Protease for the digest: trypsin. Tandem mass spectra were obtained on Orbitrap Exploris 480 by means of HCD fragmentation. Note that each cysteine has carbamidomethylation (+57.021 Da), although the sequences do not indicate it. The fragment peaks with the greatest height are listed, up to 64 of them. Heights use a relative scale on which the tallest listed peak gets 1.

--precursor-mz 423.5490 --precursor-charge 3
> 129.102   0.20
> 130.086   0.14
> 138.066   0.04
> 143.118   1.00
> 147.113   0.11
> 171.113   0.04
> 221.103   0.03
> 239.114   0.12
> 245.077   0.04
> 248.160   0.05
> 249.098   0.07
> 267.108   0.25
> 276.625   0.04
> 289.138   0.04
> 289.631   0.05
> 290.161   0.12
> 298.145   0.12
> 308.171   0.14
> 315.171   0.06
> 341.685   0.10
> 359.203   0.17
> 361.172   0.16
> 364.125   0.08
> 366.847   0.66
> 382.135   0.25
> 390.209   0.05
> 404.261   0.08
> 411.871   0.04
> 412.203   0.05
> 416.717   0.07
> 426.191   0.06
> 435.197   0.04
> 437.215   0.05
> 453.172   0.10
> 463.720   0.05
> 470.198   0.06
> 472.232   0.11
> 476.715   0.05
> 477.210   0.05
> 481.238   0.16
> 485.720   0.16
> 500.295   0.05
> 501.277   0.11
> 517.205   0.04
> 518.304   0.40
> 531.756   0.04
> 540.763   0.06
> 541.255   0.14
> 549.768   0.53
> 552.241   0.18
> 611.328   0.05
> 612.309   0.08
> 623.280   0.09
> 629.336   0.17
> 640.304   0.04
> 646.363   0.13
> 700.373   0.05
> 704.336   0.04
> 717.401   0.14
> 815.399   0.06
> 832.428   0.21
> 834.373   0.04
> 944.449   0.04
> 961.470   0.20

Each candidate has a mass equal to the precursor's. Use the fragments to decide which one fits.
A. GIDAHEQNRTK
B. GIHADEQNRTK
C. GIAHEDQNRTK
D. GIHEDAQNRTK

GIHEDAQNRTK, candidate D. Matched ions (b and y): 8 for A, 11 for B, 8 for C and 18 for D.

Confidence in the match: 0.99
Annotation: 129.102 = y1-H2O+, 130.086 = y1-NH3+, 143.118 = a2+, 147.113 = y1+, 171.113 = b2+, 239.114 = internal HE-CO, 245.077 = internal ED, 248.160 = y2+, 249.098 = internal HE-H2O, 267.108 = internal HE, 276.625 = b5++, 290.161 = b3-H2O+, 308.171 = b3+, 315.171 = y5-NH3++, 359.203 = y6++, 364.125 = internal HED-H2O, 366.847 = y9+++, 382.135 = internal HED, 404.261 = y3+, 416.717 = y7++, 437.215 = b4+, 453.172 = internal HEDA, 472.232 = y8-H2O++, 481.238 = y8++, 500.295 = y4-H2O+, 501.277 = y4-NH3+, 518.304 = y4+, 540.763 = y9-H2O++, 541.255 = y9-NH3++, 549.768 = y9++, 552.241 = b5+, 623.280 = b6+, 629.336 = y5-NH3+, 646.363 = y5+, 700.373 = y6-NH3+, 717.401 = y6+, 815.399 = y7-NH3+, 832.428 = y7+, 944.449 = y8-NH3+, 961.470 = y8+